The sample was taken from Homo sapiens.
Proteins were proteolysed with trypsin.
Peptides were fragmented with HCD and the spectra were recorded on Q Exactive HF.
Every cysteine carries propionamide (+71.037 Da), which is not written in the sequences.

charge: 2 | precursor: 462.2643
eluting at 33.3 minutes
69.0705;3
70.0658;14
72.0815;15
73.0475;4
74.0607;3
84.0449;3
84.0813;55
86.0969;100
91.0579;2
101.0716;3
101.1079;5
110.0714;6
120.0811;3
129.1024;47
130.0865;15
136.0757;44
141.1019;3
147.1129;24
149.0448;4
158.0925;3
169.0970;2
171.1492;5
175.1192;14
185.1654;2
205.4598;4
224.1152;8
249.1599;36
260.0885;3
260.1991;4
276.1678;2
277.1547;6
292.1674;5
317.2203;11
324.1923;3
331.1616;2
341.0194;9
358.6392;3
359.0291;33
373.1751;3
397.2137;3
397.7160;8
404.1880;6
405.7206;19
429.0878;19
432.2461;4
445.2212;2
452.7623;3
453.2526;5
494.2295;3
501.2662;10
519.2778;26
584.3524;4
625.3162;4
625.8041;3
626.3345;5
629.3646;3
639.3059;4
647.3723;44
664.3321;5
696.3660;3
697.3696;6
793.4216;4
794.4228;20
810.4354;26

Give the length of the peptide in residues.
The peptide has 8 residues.

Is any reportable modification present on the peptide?
Negative.

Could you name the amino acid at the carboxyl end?
Lysine, K.

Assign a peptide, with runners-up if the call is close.
IYKSDGIK
Assignment confidence: very strong

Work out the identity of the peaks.
84.0813 [imm K-NH3], 86.0969 [imm L/I], 101.1079 [imm K], 129.1024 [y1-H2O], 130.0865 [y1-NH3], 136.0757 [imm Y], 147.1129 [y1], 249.1599 [a2], 260.0885 [internal-SDG], 260.1991 [y2], 277.1547 [b2], 292.1674 [internal-YK], 317.2203 [y3], 324.1923 [y6^2], 331.1616 [internal-KSD], 373.1751 [internal-SDGI], 405.7206 [y7^2], 432.2461 [y4], 501.2662 [y5-H2O], 519.2778 [y5], 629.3646 [y6-H2O], 647.3723 [y6], 664.3321 [b6], 810.4354 [y7]

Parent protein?
ADP/ATP translocase 2 (SLC25A5, P05141), residues 164 to 171.

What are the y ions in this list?
y1, y2, y3, y4, y5, y6 and y7.

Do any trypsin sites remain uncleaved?
The missed-cleavage count is 1, with no cut after K3.

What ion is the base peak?
m/z 86.0969 is assigned as imm L/I, that is, the immonium ion of leucine or isoleucine.